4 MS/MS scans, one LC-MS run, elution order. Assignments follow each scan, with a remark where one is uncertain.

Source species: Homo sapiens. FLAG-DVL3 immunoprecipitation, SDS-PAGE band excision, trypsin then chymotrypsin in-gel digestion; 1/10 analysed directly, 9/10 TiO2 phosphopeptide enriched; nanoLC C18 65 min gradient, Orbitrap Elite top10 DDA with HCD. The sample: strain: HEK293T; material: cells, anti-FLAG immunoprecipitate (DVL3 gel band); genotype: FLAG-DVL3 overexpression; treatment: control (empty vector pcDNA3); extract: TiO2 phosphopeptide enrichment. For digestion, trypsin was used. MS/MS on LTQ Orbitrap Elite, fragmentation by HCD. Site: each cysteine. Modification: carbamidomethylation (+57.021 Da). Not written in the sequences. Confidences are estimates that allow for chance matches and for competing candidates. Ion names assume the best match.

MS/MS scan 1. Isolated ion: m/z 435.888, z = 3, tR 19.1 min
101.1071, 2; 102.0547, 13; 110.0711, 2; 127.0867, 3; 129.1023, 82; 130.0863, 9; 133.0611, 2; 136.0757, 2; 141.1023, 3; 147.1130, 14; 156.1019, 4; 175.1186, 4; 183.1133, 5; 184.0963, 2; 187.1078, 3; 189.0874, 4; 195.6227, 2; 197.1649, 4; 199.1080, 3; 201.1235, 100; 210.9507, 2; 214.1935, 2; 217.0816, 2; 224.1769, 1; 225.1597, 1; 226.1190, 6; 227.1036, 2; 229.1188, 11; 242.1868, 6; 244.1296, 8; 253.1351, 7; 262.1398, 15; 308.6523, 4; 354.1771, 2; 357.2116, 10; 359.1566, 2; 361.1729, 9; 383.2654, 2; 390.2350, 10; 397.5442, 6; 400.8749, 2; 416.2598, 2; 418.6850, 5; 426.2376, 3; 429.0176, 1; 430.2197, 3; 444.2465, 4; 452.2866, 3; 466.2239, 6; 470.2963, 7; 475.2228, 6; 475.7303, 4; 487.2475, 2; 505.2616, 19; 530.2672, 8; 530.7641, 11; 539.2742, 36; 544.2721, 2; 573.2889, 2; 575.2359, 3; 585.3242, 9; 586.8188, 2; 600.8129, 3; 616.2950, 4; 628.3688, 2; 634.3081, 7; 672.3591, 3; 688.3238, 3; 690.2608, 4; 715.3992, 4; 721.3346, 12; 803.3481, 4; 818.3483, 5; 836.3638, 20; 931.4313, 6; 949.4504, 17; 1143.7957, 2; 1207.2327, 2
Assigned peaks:
175.1186,y1
836.3638,y6
418.6850,y6(2+)
949.4504,y7
475.2228,y7(2+)
539.2742,y8(2+)
229.1188,b2
357.2116,b3
470.2963,b4
530.7641,b8(2+)
818.3483,y6-18
931.4313,y7-18
466.2239,y7-18(2+)
530.2672,y8-18(2+)
586.8188,y9-18(2+)
452.2866,b4-18
201.1235,a2
430.2197,p-17(3+)
242.1868,int LK
101.1071,immonium K
136.0757,immonium Y
Best candidate: DLKIFSY[Phospho]IAR
Probability correct: 55%

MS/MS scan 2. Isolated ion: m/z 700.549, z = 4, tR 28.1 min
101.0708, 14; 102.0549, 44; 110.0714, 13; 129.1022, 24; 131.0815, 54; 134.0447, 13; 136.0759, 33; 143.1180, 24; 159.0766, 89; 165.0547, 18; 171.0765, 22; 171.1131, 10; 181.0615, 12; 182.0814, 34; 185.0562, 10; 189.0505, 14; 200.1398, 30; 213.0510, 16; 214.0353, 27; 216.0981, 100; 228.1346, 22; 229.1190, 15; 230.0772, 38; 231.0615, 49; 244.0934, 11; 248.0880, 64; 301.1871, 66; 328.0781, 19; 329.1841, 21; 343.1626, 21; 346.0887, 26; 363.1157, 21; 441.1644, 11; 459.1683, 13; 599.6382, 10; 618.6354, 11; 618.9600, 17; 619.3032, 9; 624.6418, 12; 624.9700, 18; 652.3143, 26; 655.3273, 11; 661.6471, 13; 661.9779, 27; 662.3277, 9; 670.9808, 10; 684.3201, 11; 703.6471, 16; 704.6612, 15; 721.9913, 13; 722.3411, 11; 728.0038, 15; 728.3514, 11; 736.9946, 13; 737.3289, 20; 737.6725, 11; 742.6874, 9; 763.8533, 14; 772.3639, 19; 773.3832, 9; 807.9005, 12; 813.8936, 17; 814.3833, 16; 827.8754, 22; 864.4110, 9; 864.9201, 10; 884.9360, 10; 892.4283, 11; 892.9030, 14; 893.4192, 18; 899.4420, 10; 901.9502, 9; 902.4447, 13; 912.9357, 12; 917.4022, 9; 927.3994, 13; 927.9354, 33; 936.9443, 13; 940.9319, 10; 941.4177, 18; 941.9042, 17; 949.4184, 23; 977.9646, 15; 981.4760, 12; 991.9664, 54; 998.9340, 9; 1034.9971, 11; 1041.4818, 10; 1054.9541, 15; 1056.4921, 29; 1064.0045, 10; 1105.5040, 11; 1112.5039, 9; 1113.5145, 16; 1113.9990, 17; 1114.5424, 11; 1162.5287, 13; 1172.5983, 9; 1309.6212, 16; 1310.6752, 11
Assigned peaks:
134.0447,y1
248.0880,y2
363.1157,y3
159.0766,b2
216.0981,b3
329.1841,b4
1309.6212,b13
655.3273,b13(2+)
772.3639,b15(2+)
807.9005,b16(2+)
864.9201,b18(2+)
893.4192,b19(2+)
737.3289,b22(3+)
230.0772,y2-18
231.0615,y2-17
346.0887,y3-17
459.1683,y4-17
763.8533,b15-17(2+)
827.8754,b17-17(2+)
927.9354,b20-98(2+)
991.9664,b21-98(2+)
1056.4921,b22-98(2+)
1113.5145,b23-98(2+)
131.0815,a2
301.1871,a4
228.1346,int GGI
343.1626,int NLD
101.0708,immonium Q
102.0549,immonium E
110.0714,immonium H
Best candidate: TGGIGDSRPPSFHPHAGGGS[Phospho]QENLDND
Probability correct: 99%
Modifications: phosphorylation on S20 | Backbone bonds with an ion: 12 of 26 | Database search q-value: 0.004

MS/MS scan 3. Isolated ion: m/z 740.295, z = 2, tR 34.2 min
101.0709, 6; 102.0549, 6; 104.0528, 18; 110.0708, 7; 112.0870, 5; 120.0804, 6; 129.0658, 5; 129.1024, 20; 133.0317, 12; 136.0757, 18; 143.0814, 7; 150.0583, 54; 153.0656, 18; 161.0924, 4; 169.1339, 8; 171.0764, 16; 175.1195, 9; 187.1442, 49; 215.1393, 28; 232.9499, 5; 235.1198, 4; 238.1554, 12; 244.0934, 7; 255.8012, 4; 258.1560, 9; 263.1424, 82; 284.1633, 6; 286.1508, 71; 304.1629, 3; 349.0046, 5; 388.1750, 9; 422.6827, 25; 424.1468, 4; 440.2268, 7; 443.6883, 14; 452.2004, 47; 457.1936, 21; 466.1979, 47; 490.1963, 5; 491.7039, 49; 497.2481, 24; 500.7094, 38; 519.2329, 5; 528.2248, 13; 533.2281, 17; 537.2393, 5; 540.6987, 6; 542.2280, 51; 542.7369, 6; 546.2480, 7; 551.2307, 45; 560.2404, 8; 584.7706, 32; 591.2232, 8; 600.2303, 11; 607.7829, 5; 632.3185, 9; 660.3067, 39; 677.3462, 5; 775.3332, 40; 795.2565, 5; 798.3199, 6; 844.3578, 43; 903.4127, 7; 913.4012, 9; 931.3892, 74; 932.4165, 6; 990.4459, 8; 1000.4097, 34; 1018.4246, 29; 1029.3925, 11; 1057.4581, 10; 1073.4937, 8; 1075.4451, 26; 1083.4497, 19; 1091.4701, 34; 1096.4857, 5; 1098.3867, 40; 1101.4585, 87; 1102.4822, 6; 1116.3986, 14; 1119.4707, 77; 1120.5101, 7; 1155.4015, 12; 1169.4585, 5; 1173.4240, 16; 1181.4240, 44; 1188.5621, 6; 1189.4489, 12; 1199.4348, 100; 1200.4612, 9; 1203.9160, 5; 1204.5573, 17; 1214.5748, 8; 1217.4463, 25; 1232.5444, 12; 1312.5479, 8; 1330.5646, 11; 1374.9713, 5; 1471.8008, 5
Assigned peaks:
150.0583,y1
263.1424,y2
286.1508,b2
440.2268,b4
497.2481,b5
660.3067,b6
775.3332,b7
388.1750,b7(2+)
1116.3986,b10
1217.4463,b11
844.3578,b8-98
422.6827,b8-98(2+)
931.3892,b9-98
466.1979,b9-98(2+)
1018.4246,b10-98
1098.3867,b10-18
1119.4707,b11-98
1199.4348,b11-18
560.2404,b11-98(2+)
1232.5444,b12-98
258.1560,a2
632.3185,a6
1189.4489,a11
187.1442,int TL-28
215.1393,int TL
490.1963,int PGGYD
102.0549,immonium E
104.0528,immonium M
112.0870,immonium R-17
136.0757,immonium Y
Best candidate: REPGGYDS[Phospho]SSTLM
Probability correct: 98%
Modifications: phosphorylation on S8 | Backbone bonds with an ion: 8 of 12 | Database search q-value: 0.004

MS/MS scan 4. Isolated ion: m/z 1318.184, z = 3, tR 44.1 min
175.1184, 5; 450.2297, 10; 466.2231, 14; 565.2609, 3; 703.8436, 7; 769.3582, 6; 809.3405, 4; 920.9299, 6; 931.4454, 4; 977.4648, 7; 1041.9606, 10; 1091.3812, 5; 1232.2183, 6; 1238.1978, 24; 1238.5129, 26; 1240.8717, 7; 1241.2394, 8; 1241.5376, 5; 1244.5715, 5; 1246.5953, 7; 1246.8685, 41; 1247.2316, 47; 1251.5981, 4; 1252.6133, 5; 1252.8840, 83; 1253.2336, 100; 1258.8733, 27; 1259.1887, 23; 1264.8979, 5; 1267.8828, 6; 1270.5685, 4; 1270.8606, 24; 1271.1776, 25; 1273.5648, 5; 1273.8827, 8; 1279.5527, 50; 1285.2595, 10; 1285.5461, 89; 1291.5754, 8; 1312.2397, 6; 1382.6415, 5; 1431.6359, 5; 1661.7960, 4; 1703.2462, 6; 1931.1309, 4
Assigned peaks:
175.1184,y1
450.2297,y4
565.2609,y5
809.3405,y7
931.4454,b8
466.2231,b8(2+)
703.8436,b13(2+)
769.3582,b14(2+)
977.4648,b18(2+)
1041.9606,b19(2+)
Best candidate: RREPGGYDSSSTLMSSELETTS[Phospho]FFDS[Phospho]DEDDSTSR at M+1
Probability correct: 25%
Runners-up: RREPGGYDSSSTLMSSELET[Phospho]TSFFDS[Phospho]DEDDSTSR at M+1 [15%]; RREPGGYDSSSTLMSSELETT[Phospho]SFFDS[Phospho]DEDDSTSR at M+1 [15%]
These differ only in where the modification sits.